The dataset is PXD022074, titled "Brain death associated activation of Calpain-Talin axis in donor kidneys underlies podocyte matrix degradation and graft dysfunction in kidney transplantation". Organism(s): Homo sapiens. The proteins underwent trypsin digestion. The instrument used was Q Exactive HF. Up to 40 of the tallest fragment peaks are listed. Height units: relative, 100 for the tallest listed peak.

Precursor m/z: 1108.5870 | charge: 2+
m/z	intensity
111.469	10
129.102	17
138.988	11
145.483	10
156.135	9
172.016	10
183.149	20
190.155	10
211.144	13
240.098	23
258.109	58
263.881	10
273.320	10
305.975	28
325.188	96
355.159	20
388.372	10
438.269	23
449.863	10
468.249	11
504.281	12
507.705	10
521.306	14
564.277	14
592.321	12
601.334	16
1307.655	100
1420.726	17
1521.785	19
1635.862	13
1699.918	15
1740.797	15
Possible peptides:
1. [Acetyl]-TNPLNITLPFSFIDYYKK	40%
Peak identities: y1-H2O+ 129.102 | int(PL-CO) 183.149 | int(PL) 211.144 | b2-H2O+ 240.098 | b2+ 258.109 | int(NPL) 325.188 | b3+ 355.159 | y3+ 438.269 | b4+ 468.249 | b5-H2O+ 564.277 | y4+ 601.334 | y10+ 1307.655 | y11+ 1420.726 | y12+ 1521.785